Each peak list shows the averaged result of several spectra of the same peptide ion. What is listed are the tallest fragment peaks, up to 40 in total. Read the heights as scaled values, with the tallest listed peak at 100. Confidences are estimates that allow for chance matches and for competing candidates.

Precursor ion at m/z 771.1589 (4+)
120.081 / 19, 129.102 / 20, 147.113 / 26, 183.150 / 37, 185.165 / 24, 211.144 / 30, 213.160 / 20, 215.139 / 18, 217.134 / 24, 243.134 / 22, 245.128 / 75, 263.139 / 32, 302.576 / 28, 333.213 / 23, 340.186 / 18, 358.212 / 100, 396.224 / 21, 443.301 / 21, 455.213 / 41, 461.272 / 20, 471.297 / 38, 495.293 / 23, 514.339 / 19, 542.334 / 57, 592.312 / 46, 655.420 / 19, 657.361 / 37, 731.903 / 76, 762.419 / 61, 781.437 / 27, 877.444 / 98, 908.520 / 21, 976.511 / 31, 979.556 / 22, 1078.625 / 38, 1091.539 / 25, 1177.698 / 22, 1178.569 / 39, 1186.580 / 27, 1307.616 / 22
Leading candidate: APQVVDKVAAVVNN(+0.98)GVVLESDVDGLMQSVK
P(correct): 85%
Could also be: APQVVDKVAAVVN(+0.98)NGVVLESDVDGLMQSVK [10%]
Mods: deamidation on N14
Monoisotopic mass: 3080.6064 Da
Cleavages seen: 16 of 29
Protein match: Chaperone SurA (surA, P0ABZ6)
Protein's organism: Escherichia coli
Ions assigned under the best match:
147.113,y1 +K
333.213,y3 +SV
461.272,y4 +Q
592.312,y5 +M
762.419,y7 +GL
877.444,y8 +D
976.511,y9 +V
1091.539,y10 +D
1178.569,y11 +S
1307.616,y12 +E
396.224,b4
495.293,b5 +V
908.520,b9
979.556,b10 +A
1078.625,b11 +V
1177.698,b12 +V
129.102,y1-H2O

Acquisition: Species of origin: Escherichia coli. Fragmentation was carried out by HCD.